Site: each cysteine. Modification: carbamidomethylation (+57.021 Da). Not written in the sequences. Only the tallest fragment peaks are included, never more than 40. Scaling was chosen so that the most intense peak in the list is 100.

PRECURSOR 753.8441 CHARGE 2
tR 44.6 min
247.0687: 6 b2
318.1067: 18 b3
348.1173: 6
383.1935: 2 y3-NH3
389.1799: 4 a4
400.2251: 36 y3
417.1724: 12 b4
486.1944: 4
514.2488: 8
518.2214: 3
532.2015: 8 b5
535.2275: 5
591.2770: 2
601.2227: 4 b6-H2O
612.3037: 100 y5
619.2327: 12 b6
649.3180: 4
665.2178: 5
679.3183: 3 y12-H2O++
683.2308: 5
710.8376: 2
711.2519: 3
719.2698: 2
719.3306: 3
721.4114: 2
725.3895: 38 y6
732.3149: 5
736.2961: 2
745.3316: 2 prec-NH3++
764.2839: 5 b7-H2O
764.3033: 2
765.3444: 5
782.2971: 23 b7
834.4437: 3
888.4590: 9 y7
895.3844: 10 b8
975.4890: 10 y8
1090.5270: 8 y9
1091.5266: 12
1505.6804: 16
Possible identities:
1. MDAVDSYIPDPQR (99%)
Molecular formula: C64H99N17O23S
Precursor mass error: -5.6 ppm
Intensity explained: 76%
Bond coverage: 8 of 12
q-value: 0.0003
Order taken from the database: M1-D2, P9-D10, P11-R13

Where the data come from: Digestion was done with trypsin.